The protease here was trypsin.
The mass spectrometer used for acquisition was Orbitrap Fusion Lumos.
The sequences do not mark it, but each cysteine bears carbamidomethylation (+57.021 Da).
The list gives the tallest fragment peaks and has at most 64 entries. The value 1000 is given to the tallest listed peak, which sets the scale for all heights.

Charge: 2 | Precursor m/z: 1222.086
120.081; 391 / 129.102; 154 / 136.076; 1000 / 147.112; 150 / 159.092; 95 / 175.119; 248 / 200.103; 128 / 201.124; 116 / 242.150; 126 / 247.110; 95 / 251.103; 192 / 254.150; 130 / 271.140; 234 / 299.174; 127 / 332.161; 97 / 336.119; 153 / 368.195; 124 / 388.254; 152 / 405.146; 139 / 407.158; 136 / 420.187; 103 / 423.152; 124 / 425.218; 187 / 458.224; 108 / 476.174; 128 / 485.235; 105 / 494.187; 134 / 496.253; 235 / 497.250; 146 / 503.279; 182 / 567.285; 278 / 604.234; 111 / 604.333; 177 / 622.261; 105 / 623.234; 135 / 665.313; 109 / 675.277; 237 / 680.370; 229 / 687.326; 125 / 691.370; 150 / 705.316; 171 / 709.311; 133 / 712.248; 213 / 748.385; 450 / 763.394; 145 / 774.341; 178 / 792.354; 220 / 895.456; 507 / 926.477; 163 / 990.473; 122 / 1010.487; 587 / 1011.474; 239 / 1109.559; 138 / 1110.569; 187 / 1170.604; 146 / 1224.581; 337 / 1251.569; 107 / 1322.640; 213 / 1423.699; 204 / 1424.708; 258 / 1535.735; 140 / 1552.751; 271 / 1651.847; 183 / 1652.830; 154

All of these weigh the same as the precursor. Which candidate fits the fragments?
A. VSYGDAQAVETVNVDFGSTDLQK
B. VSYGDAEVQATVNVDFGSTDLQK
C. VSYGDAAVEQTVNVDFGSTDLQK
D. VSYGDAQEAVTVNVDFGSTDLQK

A, which is VSYGDAQAVETVNVDFGSTDLQK. Matches (b and y ions) = 14 for A, 11 for B, 11 for C and 11 for D.

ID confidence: 99%
Labelled peaks: y1 147.112 | y3 388.254 | y4 503.279 | y5 604.333 | y6 691.370 | y7 748.385 | y8 895.456 | y9 1010.487 | y10 1109.559 | y12 1322.640 | y13 1423.699 | y14 1552.751 | y15 1651.847 | b8 792.354 | y1-H2O 129.102 | y14-NH3 1535.735 | b3-H2O 332.161 | b8-H2O 774.341 | int. AQ 200.103 | int. TV 201.124 | int. LQ 242.150 | int. SY 251.103 | int. AQA 271.140 | int. QAV 299.174 | int. YGD 336.119 | int. YGDA 407.158 | int. SYGD 423.152 | int. TDLQ 458.224 | Imm-F 120.081 | Imm-Y 136.076 | y10+i 1110.569 | y13+i 1424.708